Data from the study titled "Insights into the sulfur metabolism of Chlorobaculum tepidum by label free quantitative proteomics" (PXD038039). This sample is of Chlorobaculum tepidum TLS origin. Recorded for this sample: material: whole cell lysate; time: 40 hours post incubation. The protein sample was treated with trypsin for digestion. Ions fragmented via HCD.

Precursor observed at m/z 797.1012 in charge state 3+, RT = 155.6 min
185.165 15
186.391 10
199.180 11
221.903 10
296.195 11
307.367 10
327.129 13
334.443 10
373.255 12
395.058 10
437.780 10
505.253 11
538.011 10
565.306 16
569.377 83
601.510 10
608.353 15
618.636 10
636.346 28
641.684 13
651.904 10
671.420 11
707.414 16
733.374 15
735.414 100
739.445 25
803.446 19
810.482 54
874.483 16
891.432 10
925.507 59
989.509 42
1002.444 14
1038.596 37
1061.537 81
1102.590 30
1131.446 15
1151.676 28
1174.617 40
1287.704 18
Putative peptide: GITNLHVPNDIIIDASM[Oxidation]PVVVR (high)
Molecular formula: C105H177N29O32S
Error: -0.7 ppm
Intensity explained: 74%
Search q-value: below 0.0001
Protein match: Isocitrate dehydrogenase [NADP] (icd, Q8KFH5)
Protein's organism: Chlorobaculum tepidum
Marked peaks: 296.20 (int PVV), 327.13 (int PND), 373.26 (y3), 569.38 (y5), 608.35 (a6), 636.35 (b6), 735.41 (b7), 739.45 (y7-CH4SO), 803.45 (y7), 810.48 (y8-CH4SO), 874.48 (y8), 925.51 (y9-CH4SO), 989.51 (y9), 1038.60 (y10-CH4SO), 1061.54 (b10), 1102.59 (y10), 1151.68 (y11-CH4SO), 1174.62 (b11), 1287.70 (b12)